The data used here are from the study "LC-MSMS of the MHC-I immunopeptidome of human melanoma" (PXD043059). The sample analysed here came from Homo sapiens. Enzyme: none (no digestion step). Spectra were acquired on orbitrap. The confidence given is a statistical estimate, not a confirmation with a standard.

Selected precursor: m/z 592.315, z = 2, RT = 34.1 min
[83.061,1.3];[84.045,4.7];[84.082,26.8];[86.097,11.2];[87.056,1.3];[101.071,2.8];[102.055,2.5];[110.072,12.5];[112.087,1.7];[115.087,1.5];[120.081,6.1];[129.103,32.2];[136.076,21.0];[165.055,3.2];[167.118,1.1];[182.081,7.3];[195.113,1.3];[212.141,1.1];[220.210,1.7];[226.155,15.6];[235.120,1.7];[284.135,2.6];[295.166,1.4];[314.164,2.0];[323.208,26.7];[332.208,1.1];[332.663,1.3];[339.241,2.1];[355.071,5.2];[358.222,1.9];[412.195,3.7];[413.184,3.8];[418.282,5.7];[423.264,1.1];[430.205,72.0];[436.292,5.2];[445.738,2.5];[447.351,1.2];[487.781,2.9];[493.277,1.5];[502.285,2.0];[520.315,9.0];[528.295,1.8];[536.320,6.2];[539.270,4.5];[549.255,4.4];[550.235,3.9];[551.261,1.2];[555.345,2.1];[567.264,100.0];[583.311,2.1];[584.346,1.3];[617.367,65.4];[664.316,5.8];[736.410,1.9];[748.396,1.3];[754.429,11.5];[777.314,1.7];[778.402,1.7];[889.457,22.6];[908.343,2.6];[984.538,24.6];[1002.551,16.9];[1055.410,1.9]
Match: RSADHPPKLY
Posterior probability: 0.99
Mods: none
Theoretical neutral mass: 1182.6146 Da
Intensity explained: 81%
From protein: Cilia- and flagella-associated protein 97 (CFAP97, Q9P2B7)
Organism: Homo sapiens
Neutral mass: 1182.615 Da
Order taken from the database: R1-D4
Annotation: 567.264 -> b5 | 430.205 -> b4 | 617.367 -> y5 | 84.082 -> imm(K-NH3) | 323.208 -> PPK internal | 984.538 -> b9-H2O | 889.457 -> b8 | 136.076 -> imm(Y) | 1002.551 -> b9 | 226.155 -> PK internal | 110.072 -> imm(H) | 754.429 -> y6 | 86.097 -> imm(L/I) | 520.315 -> y4 | 182.081 -> y1 | 664.316 -> b6 | 436.292 -> PPKL internal | 539.270 -> a5 | 549.255 -> b5-H2O | 550.235 -> b5-NH3 | 412.195 -> b4-H2O | 284.135 -> b5++ | 339.241 -> PKL internal | 583.311 -> parent-H2O++ | 112.087 -> imm(R-NH3) | 235.120 -> HP internal | 295.166 -> y2 | 195.113 -> PP internal | 332.663 -> b6++ | 423.264 -> y3 | 167.118 -> PP-CO internal